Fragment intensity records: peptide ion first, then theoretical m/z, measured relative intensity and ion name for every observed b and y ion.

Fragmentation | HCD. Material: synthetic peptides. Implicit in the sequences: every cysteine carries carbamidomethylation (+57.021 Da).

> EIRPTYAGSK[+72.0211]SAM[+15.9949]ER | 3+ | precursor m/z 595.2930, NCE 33
609.27:100%[y5]  760.40:36%[b6]  888.46:33%[b8]  975.49:32%[b9]  522.23:31%[y4]
597.34:24%[b5]  831.44:24%[b7]  953.44:18%[y8]  809.38:18%[y6]  175.12:16%[y1]
405.19:13%[y6++]  451.20:12%[y3]  399.24:10%[b3]  304.16:9%[y2]  896.41:7%[y7]
448.71:5%[y7++]  771.37:4%[y13++]  416.22:3%[b7++]  1024.47:3%[y9]  1175.61:3%[b10]
444.73:3%[b8++]  305.14:2%[y5++]  243.13:2%[b2]  488.25:1%[b9++]  512.74:1%[y9++]
261.62:1%[y4++]

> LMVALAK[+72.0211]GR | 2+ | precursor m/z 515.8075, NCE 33
786.48:100%[y7]  687.41:91%[y6]  245.13:51%[b2]  616.38:47%[y5]  503.29:42%[y4]
175.12:26%[y1]  432.26:14%[y3]  917.52:13%[y8]  344.20:10%[b3]  415.24:7%[b4]
232.14:6%[y2]  308.69:5%[y5++]  599.36:1%[b6]  393.75:1%[y7++]  528.32:1%[b5]

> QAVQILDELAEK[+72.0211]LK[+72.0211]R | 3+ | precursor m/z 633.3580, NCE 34
888.51:100%[y6]  817.48:88%[y5]  688.44:51%[y4]  488.32:48%[y3]  175.12:45%[y1]
375.24:35%[y2]  897.47:26%[b8]  540.31:23%[b5]  427.23:17%[b4]  768.43:16%[b7]
1245.67:15%[y9]  1001.60:14%[y7]  299.17:11%[b3]  344.72:9%[y4++]  200.10:8%[b2]
653.40:7%[b6]  444.76:6%[y6++]